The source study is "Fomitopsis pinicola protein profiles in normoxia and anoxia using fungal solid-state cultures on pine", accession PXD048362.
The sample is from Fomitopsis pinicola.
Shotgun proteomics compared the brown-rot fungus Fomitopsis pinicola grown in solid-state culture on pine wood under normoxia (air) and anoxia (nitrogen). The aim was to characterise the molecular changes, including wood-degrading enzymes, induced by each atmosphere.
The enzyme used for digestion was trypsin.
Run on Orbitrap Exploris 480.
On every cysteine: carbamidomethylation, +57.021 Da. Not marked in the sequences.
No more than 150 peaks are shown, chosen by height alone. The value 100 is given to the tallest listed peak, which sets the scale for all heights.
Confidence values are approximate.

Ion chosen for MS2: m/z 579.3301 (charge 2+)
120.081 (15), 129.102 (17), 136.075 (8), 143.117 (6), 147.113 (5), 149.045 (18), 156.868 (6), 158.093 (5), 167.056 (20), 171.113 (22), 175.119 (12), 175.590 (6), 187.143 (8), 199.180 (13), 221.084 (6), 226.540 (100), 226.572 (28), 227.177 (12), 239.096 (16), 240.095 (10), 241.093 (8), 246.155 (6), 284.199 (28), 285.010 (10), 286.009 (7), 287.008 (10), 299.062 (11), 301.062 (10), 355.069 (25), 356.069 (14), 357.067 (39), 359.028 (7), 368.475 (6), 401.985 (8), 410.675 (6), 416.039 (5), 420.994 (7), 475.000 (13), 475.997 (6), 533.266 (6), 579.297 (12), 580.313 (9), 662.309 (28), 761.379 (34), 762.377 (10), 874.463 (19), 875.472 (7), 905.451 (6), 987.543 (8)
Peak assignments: 143.117 (a2), 158.093 (y1-NH3), 171.113 (b2), 175.119 (y1), 246.155 (y2), 284.199 (b3), 533.266 (y5), 662.309 (y6), 761.379 (y7), 762.377 (y7 isotope), 874.463 (y8), 875.472 (y8 isotope), 987.543 (y9)
Best hit: VALLVETGEAR, 0.99
Molecular formula: C50H88N14O17 | Explained intensity: 28% | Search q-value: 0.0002 | Order not shown by the fragments: V1-A2, T7-E9